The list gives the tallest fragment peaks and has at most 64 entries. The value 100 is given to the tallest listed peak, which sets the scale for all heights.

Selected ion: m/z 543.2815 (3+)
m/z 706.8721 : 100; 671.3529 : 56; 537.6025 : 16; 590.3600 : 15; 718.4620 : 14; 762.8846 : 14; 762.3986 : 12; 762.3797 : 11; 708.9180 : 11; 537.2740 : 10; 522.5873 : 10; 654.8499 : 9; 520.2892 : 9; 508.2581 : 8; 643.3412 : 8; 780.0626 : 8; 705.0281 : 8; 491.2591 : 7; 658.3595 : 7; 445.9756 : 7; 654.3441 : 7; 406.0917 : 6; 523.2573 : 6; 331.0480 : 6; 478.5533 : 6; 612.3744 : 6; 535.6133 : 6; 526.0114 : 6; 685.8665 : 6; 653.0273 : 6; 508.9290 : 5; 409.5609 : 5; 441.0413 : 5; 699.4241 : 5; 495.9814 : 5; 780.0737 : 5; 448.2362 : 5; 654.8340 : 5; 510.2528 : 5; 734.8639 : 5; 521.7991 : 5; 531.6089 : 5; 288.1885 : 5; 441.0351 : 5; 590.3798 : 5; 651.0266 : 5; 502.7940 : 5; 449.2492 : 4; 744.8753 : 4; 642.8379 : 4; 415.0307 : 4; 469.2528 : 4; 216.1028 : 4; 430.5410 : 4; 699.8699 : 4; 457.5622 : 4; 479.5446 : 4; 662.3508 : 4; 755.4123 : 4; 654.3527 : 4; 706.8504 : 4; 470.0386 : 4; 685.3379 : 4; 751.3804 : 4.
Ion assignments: 706.8721 = y14²⁺, 671.3529 = y13²⁺, 537.6025 = p-NH3³⁺, 590.3600 = y5, 718.4620 = y6, 762.8846 = y15-NH3²⁺ isotope, 762.3797 = y15-NH3²⁺, 537.2740 = p-H2O³⁺, 520.2892 = y9²⁺, 642.8379 = y12²⁺, 662.3508 = y13-H2O²⁺
Proposed sequence: SQAGGGMSSFKTRVKS
Conf.: very likely, 90%
Mods: none; Precursor error: +4.8 ppm; Share of listed intensity explained: 45%; Bond coverage: 6 of 15; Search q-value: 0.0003; Source protein: Seminal vesicle secretory protein 5 (Svs5, P30933); Stretches of unproven order: S1-Q2, G5-M7, S8-F10, T12-S16

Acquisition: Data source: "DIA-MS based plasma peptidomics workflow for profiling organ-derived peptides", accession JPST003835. The sample was obtained from Mus musculus. Data were acquired on peptides that had not been treated with a protease. Data were collected on timsTOF HT.